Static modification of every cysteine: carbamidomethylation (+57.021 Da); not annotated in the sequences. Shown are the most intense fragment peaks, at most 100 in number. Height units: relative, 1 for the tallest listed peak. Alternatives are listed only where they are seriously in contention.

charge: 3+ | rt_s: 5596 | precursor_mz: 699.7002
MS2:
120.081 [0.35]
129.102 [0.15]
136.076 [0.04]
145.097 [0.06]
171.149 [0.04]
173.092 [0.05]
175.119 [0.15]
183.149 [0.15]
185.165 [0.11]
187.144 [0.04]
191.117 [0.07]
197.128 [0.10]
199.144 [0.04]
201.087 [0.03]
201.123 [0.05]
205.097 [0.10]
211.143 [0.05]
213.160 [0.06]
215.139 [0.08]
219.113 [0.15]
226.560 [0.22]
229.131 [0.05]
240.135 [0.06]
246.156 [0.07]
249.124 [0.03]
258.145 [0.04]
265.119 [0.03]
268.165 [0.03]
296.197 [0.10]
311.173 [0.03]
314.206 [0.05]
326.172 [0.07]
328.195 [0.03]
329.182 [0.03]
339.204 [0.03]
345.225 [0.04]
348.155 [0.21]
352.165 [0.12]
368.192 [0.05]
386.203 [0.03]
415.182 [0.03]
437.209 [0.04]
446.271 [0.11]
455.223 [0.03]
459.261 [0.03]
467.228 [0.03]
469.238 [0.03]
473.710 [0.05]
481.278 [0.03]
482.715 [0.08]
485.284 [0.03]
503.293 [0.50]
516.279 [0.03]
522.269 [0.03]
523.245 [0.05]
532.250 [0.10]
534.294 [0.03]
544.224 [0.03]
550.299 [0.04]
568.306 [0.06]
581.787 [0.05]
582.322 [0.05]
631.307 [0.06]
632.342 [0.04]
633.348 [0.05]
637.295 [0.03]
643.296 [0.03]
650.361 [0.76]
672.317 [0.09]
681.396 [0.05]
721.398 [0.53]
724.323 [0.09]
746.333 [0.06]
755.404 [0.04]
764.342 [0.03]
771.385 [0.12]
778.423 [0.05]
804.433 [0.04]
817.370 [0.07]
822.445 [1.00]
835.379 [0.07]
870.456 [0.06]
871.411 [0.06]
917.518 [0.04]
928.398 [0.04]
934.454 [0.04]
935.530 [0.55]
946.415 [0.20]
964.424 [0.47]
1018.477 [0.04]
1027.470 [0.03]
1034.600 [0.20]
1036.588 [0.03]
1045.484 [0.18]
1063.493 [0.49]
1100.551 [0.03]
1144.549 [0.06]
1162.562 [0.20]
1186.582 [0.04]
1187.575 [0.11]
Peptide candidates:
- EYKLDDAEVVITAFGTVAR (confident, 98%)
Chemical formula: C94H149N23O31
Monoisotopic mass: 2096.0790 Da
Bonds covered: 14 of 18
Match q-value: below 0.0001
Neutral mass: 2096.079 Da
Cleavage: one end was not made by the enzyme
Stretches of unproven order: E1-L4
Assigned peaks: 175.119 -> y1, 246.156 -> y2, 345.225 -> y3, 446.271 -> y4, 503.293 -> y5, 650.361 -> y6, 721.398 -> y7, 822.445 -> y8, 935.530 -> y9, 1034.600 -> y10, 534.294 -> b4, 764.342 -> b6, 835.379 -> b7, 964.424 -> b8, 482.715 -> b8²⁺, 1063.493 -> b9, 532.250 -> b9²⁺, 1162.562 -> b10, 581.787 -> b10²⁺, 229.131 -> y2-NH3, 328.195 -> y3-NH3, 485.284 -> y5-H2O, 804.433 -> y8-H2O, 917.518 -> y9-H2O, 459.261 -> y9-H2O²⁺, 516.279 -> b4-H2O, 631.307 -> b5-H2O, 746.333 -> b6-H2O, 817.370 -> b7-H2O, 946.415 -> b8-H2O, 473.710 -> b8-H2O²⁺, 1045.484 -> b9-H2O, 523.245 -> b9-H2O²⁺, 1144.549 -> b10-H2O, 265.119 -> a2, 145.097 -> int TA-CO, 171.149 -> int VV-CO, 173.092 -> int TA, 185.165 -> int VI-CO, 187.144 -> int IT-CO, 191.117 -> int AF-CO, 197.128 -> int IT-H2O, 199.144 -> int VV, 201.087 -> int AE, 201.123 -> int TV, 205.097 -> int FG, 213.160 -> int VI, 215.139 -> int IT, 219.113 -> int AF, 240.135 -> int GTV-H2O, 258.145 -> int GTV, 296.197 -> int VIT-H2O, 314.206 -> int VIT, 329.182 -> int GTVA, 415.182 -> int LDDA, 120.081 -> imm(F), 136.076 -> imm(Y)

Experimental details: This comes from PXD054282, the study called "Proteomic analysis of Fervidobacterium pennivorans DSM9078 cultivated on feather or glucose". The sample under study is from Fervidobacterium pennivorans DSM 9078. Sample details: strain: DSM 9078; genome: CP003260. Proteolysis: trypsin. Recorded on Orbitrap Exploris 480.